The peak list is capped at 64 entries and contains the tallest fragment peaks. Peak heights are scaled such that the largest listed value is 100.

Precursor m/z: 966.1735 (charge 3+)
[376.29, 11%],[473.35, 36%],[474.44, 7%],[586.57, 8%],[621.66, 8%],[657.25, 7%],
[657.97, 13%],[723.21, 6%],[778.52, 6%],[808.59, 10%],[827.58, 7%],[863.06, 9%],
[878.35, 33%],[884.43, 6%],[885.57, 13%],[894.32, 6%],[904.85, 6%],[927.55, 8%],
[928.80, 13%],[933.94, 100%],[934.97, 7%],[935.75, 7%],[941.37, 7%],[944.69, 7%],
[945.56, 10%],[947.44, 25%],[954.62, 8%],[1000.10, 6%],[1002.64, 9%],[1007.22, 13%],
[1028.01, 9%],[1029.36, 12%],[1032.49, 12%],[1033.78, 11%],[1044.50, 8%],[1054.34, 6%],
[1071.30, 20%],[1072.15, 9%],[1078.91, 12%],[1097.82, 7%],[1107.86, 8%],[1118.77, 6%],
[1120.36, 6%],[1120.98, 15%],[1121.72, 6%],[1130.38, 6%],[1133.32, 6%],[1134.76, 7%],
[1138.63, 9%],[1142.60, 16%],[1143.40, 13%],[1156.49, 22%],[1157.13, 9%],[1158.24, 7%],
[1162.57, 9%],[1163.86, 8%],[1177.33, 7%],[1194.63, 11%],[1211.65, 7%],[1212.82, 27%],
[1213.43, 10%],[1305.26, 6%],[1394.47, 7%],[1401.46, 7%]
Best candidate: (tmt)-GVS(ph)FGSGQLPPYDHLFEVALPK(tmt), probability 0.60; (tmt)-GVSFGS(ph)GQLPPYDHLFEVALPK(tmt), probability 0.35
Peak identities, taking the likeliest candidate:
  376.29 y1
  473.35 y2
  474.44 y2 13C
  586.57 y3
  827.58 b14-H3PO4²⁺
  878.35 y13²⁺
  885.57 y6
  933.94 p-H3PO4³⁺
  1029.36 b8
  1044.50 b9-H3PO4
  1120.98 b18²⁺
  1142.60 b9
  1143.40 b9 13C
  1156.49 b19²⁺
  1163.86 b20-H3PO4²⁺ or y19-H2O²⁺
  1212.82 b20²⁺

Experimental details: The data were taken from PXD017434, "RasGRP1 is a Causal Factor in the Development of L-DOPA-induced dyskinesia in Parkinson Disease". Sample from Mus musculus. Recorded for this sample: material: striatum; treatment: L-DOPA; extract: phosphopeptide enrichment (Fe-NTA). Digestion of the proteins employed trypsin. Fragment spectra were generated by CID and measured on Orbitrap Fusion. Fragment m/z values are accurate only to about 0.5.